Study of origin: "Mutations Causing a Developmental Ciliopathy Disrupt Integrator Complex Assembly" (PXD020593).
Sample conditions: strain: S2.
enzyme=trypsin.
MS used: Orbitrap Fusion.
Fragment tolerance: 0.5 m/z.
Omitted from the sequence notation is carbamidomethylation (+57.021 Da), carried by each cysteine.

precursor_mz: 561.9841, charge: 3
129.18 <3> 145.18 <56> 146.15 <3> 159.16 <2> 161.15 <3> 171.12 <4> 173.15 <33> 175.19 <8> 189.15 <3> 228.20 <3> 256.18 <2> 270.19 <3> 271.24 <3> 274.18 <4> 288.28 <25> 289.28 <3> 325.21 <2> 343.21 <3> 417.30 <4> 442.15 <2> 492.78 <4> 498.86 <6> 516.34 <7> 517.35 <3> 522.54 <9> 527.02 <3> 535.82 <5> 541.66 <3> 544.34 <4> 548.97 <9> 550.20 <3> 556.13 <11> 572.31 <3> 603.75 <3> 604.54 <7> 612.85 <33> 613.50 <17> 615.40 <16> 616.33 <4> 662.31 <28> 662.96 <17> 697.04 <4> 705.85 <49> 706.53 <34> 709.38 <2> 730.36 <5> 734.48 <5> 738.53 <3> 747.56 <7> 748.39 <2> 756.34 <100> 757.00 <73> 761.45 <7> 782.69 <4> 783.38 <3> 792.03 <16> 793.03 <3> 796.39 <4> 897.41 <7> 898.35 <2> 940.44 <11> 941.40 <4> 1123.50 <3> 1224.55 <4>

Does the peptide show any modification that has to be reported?
Negative.

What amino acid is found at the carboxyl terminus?
Arginine (R).

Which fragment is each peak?
  756.34 y(13)(2+)
  145.18 a(2)
  705.85 y(12)(2+)
  173.15 b(2)
  612.85 y(10)(2+)
  662.31 y(11)(2+)
  288.28 y(2)
  792.03 y(14)(2+)
  615.40 y(5)
  940.44 y(8)
  556.13 p-18(3+)
  548.97 y(9)(2+)
  522.54 y(14)-18(3+)
  175.19 y(1)
  516.34 y(4)
  730.36 y(6)
  417.30 y(3)
  941.40 y(8) isotope
  274.18 b(3)
  616.33 y(5) isotope
  343.21 b(4)-18
  270.19 y(2)-18
  517.35 y(4) isotope
  256.18 b(3)-18

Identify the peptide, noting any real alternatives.
* TATSVQRPLDVVELR: near certain

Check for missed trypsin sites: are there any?
Missed sites: 0.

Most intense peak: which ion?
That peak, m/z 756.34, is y(13)(2+): the last 13 residues (TSVQRPLDVVELR), charge 2+.

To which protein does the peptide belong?
FI03247p (CG13151-RA, C5WLU7, Drosophila melanogaster), residues 197 to 211; it is shared, with other genes numbering 2.